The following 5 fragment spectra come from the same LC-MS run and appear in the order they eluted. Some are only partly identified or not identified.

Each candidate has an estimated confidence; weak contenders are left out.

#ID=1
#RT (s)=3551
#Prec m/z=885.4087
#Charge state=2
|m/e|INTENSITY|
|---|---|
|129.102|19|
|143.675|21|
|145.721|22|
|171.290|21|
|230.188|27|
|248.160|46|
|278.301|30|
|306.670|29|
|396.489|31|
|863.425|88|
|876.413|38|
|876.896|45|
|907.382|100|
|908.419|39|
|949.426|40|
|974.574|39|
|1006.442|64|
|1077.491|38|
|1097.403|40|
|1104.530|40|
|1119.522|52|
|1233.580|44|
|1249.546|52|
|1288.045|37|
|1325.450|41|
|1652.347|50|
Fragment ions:
| m/z | ion |
|---|---|
| 248.160 | y2 |
| 863.425 | y8 |
| 907.382 | b8 |
| 1077.491 | b10 |
| 1249.546 | b12 |
| 129.102 | y1-H2O |
| 876.413 | prec-H2O++ |
| 876.896 | prec-NH3++ |
Best candidate: GSSQREFN(deam)GLGDC(cam)LTK - 0.75

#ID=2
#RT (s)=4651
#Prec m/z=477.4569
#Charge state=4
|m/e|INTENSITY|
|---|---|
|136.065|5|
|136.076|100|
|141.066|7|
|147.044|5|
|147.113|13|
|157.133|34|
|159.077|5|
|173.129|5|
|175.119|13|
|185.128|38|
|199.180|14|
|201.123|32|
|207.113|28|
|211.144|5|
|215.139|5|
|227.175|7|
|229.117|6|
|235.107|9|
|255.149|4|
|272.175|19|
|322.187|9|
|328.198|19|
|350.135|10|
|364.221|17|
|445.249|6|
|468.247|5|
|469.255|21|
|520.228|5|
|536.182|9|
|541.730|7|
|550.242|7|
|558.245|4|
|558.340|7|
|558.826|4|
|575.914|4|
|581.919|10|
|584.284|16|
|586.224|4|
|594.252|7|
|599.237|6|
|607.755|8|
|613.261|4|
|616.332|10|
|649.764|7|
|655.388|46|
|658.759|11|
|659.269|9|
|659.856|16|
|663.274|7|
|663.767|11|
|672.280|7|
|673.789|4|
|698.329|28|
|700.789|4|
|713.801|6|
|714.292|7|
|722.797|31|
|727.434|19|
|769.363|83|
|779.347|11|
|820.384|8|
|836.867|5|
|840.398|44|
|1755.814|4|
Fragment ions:
| m/z | ion |
|---|---|
| 147.113 | y1 |
| 820.384 | y7 |
| 607.755 | y10++ |
| 672.280 | y11++ |
| 722.797 | y12++ |
| 779.347 | y13++ |
| 836.867 | y14++ |
| 235.107 | b2 |
| 350.135 | b3 |
| 599.237 | y10-NH3++ |
| 663.274 | y11-H2O++ |
| 663.767 | y11-NH3++ |
| 713.801 | y12-H2O++ |
| 714.292 | y12-NH3++ |
| 207.113 | a2 |
| 136.076 | Imm-Y |
Best candidate: YADLTEDQLPSC(cam)ESLK and a calcium ion in place of two protons (+37.947 Da), position not fixed by the fragments - 0.40

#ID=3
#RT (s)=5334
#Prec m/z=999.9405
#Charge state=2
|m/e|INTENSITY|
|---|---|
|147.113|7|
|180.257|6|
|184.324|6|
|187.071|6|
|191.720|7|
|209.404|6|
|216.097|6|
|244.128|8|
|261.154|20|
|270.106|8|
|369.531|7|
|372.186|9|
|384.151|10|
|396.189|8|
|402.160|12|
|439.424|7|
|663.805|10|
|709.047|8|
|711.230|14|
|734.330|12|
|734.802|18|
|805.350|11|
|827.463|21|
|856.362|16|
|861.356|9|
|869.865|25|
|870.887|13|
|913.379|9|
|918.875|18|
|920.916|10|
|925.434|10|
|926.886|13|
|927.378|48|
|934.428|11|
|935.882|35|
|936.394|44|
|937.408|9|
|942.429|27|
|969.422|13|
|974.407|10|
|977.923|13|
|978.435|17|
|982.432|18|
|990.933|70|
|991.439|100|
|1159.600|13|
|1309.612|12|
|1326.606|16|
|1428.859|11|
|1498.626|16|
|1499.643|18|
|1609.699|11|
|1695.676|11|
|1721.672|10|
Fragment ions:
| m/z | ion |
|---|---|
| 147.113 | y1 |
| 261.154 | y2 |
| 827.463 | y7 |
| 1159.600 | y11 |
| 1326.606 | y12 |
| 663.805 | y12++ |
| 1498.626 | y14 |
| 942.429 | y18++ |
| 187.071 | b2 |
| 402.160 | b4 |
| 1609.699 | b16 |
| 244.128 | y2-NH3 |
| 372.186 | y3-H2O |
| 270.106 | b3-H2O |
| 384.151 | b4-H2O |
| 1721.672 | b17-NH3 |
| 990.933 | prec-H2O++ |
| 991.439 | prec-NH3++ |
| 216.097 | internal TN |
Best candidate: DATNVGDEGGFAPNILENK with a calcium ion in place of two protons (+37.947 Da) (unlocalised) - 0.90

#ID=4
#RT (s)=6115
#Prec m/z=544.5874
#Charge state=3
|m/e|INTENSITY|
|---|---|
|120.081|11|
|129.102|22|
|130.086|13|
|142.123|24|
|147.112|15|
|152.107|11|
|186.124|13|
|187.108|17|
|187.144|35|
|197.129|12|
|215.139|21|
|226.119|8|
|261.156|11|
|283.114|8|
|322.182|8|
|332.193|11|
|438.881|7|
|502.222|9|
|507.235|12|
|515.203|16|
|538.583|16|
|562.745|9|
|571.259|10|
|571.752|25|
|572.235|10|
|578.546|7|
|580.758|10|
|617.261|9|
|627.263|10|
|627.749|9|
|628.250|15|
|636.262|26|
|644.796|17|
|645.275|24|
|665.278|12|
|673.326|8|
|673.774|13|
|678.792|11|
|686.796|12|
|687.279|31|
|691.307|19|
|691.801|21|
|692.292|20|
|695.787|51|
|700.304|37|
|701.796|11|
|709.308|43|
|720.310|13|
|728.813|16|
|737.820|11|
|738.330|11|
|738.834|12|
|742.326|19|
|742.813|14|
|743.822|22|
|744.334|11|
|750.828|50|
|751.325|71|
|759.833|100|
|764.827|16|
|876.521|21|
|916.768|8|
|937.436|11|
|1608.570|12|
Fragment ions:
| m/z | ion |
|---|---|
| 147.112 | y1 |
| 261.156 | y2 |
| 332.193 | y3 |
| 644.796 | y11++ |
| 709.308 | y12++ |
| 759.833 | y13++ |
| 215.139 | b2 |
| 129.102 | y1-H2O |
| 130.086 | y1-NH3 |
| 700.304 | y12-H2O++ |
| 750.828 | y13-H2O++ |
| 751.325 | y13-NH3++ |
| 197.129 | b2-H2O |
| 187.144 | a2 |
| 538.583 | prec-H2O+++ |
| 120.081 | Imm-F |
Best candidate: LTEEEFIEGTLANK, carrying a calcium ion in place of two protons (+37.947 Da) at an undetermined site - 0.40

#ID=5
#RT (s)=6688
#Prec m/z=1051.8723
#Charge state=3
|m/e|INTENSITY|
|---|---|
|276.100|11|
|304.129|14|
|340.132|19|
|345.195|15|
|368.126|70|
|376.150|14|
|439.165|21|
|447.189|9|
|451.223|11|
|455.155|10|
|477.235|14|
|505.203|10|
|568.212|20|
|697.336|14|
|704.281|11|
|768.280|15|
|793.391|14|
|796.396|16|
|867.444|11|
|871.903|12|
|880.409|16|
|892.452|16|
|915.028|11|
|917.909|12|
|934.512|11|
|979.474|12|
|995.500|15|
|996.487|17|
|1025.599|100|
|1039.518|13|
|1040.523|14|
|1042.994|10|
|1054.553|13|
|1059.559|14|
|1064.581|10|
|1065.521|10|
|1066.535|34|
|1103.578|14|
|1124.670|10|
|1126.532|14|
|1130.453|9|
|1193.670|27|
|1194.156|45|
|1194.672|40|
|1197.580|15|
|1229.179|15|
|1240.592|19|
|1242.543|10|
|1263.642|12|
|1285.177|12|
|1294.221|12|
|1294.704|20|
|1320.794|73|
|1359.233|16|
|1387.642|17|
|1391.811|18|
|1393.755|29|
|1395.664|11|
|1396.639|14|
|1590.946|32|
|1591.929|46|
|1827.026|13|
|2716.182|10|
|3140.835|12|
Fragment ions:
| m/z | ion |
|---|---|
| 1025.599 | y9 |
| 1124.670 | y10 |
| 1320.794 | y12 |
| 1391.811 | y13 |
| 1590.946 | y16 |
| 1827.026 | y18 |
| 1193.670 | y23++ |
| 1229.179 | y24++ |
| 1393.755 | y27++ |
| 368.126 | b3 |
| 439.165 | b4 |
| 568.212 | b5 |
| 768.280 | b7 |
| 1285.177 | y25-NH3++ |
| 304.129 | b3-CH4SO |
| 340.132 | a3 |
| 376.150 | internal PYD |
| 447.189 | internal APYD |
| 697.336 | internal PYDAIH |
Best candidate: M(ox)GYAEEAPYDAIHVGAAAPVVPQALIDQLK - 0.90

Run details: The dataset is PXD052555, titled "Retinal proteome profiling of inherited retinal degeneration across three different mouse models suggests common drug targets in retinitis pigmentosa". Sample: Mus musculus. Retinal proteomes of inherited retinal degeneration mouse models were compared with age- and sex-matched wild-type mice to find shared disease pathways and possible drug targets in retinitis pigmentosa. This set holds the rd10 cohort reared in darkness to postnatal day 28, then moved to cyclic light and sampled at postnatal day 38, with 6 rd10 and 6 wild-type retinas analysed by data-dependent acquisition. Conditions of this sample: material: retina; genotype: wild type; health: healthy; time: postnatal day 38; setting: dark rearing to postnatal day 28, then cyclic light rearing for 9 days; sex: male. The proteins were cleaved with trypsin. Instrument: Q Exactive; fragmentation: HCD.